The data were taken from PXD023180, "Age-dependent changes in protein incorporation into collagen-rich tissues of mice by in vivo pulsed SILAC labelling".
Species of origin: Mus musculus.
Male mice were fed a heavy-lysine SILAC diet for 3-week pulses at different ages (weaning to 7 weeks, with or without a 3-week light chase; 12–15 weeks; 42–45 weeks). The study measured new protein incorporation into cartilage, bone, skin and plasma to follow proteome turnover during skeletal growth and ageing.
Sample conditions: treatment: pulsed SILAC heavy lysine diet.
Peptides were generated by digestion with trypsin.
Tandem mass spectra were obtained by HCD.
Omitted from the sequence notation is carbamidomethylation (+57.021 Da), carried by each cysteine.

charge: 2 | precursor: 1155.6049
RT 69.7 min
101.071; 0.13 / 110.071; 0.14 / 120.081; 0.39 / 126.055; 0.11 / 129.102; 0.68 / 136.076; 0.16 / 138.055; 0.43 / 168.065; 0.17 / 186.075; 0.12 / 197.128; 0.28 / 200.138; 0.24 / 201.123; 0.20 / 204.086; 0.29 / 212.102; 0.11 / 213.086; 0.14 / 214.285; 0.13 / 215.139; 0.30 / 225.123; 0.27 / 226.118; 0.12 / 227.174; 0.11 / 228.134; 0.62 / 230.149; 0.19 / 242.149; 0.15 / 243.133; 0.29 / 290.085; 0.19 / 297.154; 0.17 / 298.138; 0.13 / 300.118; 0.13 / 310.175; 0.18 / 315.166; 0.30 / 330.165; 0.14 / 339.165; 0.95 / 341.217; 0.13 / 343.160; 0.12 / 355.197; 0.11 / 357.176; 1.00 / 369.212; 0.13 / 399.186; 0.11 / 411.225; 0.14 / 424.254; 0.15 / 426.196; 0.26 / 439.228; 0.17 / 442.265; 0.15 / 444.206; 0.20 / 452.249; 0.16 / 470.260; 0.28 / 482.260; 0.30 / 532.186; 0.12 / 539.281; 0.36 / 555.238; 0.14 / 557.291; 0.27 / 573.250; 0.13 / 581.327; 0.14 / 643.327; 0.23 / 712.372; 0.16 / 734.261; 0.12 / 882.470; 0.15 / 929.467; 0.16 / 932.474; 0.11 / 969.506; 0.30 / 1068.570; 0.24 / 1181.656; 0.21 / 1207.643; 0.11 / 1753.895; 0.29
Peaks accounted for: {"310.175": "y(2) +KY", "411.225": "y(3) +T", "482.260": "y(4) +A", "581.327": "y(5) +V", "712.372": "y(6) +M", "882.470": "y(8) +GL", "969.506": "y(9) +S", "1068.570": "y(10) +V", "1181.656": "y(11) +I", "1753.895": "y(17)", "243.133": "b(2) +EI", "357.176": "b(3) +N", "470.260": "b(4) +L", "557.291": "b(5) +S", "225.123": "b(2)-H2O", "339.165": "b(3)-H2O", "452.249": "b(4)-H2O", "539.281": "b(5)-H2O", "215.139": "a(2)", "442.265": "a(4)", "200.138": "int. IN-CO", "201.123": "int. LS", "213.086": "int. PD", "228.134": "int. IN", "230.149": "int. TK", "297.154": "int. NLS-H2O", "300.118": "int. SPD", "315.166": "int. NLS", "341.217": "int. INL", "573.250": "int. PDSSSV", "136.076": "imm. Y"}
Candidates:
1. EINLSPDSSSVIVSGLMVATKY - 90%
Modified residues: none; Elemental formula: C101H168N24O35S; Calculated mass: 2309.1825 Da; Precursor mass error: +5.5 ppm; Intensity explained: 58%; Backbone bonds with an ion: 13 of 21; Protein: Fibronectin (Fn1, P11276); Cleavage: one end was not made by the enzyme